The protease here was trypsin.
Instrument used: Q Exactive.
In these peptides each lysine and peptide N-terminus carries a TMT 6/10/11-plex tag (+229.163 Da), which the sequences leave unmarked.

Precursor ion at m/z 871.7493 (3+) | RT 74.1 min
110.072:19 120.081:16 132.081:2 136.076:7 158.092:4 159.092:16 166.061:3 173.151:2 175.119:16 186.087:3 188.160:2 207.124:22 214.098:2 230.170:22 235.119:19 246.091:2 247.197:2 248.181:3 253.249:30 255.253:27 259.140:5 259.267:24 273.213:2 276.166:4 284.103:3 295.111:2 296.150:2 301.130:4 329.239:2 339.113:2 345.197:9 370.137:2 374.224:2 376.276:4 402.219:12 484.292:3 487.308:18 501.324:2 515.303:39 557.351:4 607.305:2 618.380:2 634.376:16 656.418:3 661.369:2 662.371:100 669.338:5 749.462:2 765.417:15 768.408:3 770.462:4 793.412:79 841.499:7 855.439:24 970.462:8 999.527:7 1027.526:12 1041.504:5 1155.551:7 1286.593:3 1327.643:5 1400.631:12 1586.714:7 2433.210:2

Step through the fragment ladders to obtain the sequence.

The precursor has m/z 871.7493 and charge 3+, which gives a neutral mass of 2612.226 Da.

y series (read from the C-terminus; start 19.018, water plus a proton):
y1 175.119: +156.101 = R
y2 276.166: +101.047 = T
y? 669.338: +393.172 = residues not identified by this step
y? 768.408: +99.070 = V
y? 855.439: +87.031 = S
y? 970.462: +115.023 = perhaps D
y? 1041.504: +71.042 = A
y? 1155.551: +114.047 = N
y? 1286.593: +131.042 = M
y? 1400.631: +114.038 = N
y? 1586.714: +186.083 = W
From the end of the y ladder to the whole peptide (MH+): 1026.52 = residues not identified by this step

From a start of one proton (1.007), the b ions read from the N-terminal end:
b1 345.197: +344.190 = D with the terminal +229.16
b2 402.219: +57.022 = G
b3 515.303: +113.084 = L/I
b4 662.371: +147.068 = F
b5 793.412: +131.041 = M
b7 1027.526: +234.114 = maybe A + Y, or F + S, or H + P; order not shown
b9 1327.643: +300.117 = maybe H + Y, or N + W; order not shown

Sequence with mass gaps: DGLFM[gap 234.114]WNMNA[gap 115.023]SV[gap 393.172]TR. Read L as L or I.

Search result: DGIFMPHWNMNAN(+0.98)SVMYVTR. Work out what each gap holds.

PH weighs 234.112, for the gap of 234.114.
N(+0.98) weighs 115.027, for the gap of 115.023.
MYV weighs 393.172, for the gap of 393.172.
Its calculated mass is 2612.218 Da, and the precursor gives 2612.226.

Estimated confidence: 0.99
Identified fragments:
m/z 175.119: y1
m/z 276.166: y2
m/z 669.338: y5
m/z 768.408: y6
m/z 855.439: y7
m/z 970.462: y8
m/z 1041.504: y9
m/z 1155.551: y10
m/z 1286.593: y11
m/z 1400.631: y12
m/z 1586.714: y13
m/z 345.197: b1
m/z 402.219: b2
m/z 515.303: b3
m/z 662.371: b4
m/z 793.412: b5
m/z 1027.526: b7
m/z 607.305: b8²⁺
m/z 1327.643: b9
m/z 158.092: y1-NH3
m/z 259.140: y2-NH3
m/z 374.224: a2
m/z 487.308: a3
m/z 634.376: a4
m/z 765.417: a5
m/z 999.527: a7
m/z 186.087: int(NA)
m/z 207.124: int(PH-CO)
m/z 235.119: int(PH)
m/z 246.091: int(NM)
m/z 295.111: int(MY)
m/z 301.130: int(WN)
m/z 110.072: imm. H
m/z 120.081: imm. F
m/z 136.076: imm. Y
m/z 159.092: imm. W
m/z 230.170: tag ion